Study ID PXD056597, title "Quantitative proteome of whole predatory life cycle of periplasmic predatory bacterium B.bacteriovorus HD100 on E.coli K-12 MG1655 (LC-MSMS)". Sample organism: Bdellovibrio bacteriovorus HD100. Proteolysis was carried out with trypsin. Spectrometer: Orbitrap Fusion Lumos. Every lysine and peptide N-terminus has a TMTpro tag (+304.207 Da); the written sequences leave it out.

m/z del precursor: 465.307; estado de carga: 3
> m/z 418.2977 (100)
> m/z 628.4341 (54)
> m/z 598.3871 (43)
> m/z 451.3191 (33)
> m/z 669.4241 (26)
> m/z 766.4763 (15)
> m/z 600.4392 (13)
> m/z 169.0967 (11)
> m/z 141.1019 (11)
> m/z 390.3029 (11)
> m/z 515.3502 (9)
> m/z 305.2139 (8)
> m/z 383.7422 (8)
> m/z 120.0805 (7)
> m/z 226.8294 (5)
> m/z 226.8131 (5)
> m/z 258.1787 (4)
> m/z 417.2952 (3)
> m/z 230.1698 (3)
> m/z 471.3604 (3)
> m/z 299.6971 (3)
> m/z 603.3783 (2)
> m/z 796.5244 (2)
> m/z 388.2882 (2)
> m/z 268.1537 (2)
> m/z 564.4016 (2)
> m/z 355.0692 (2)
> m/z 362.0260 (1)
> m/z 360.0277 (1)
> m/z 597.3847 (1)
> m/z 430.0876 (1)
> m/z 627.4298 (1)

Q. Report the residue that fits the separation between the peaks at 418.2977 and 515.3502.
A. Gap: 97.0525 | Match: proline (P) | Residue mass: 97.0528

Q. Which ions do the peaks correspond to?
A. 451.3191: y1 +K; 598.3871: y2 +F; 299.6971: y2++; 669.4241: y3 +A; 766.4763: y4 +P; 383.7422: y4++; 418.2977: b1 +L; 515.3502: b2 +P; 628.4341: b3 +L; 796.5244: b5 +PA; 390.3029: a1; 600.4392: a3; 141.1019: int PA-CO; 169.0967: int PA; 120.0805: Imm-F; 305.2139: intact tag

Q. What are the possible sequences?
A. LPLPAFK
Certainty: 99%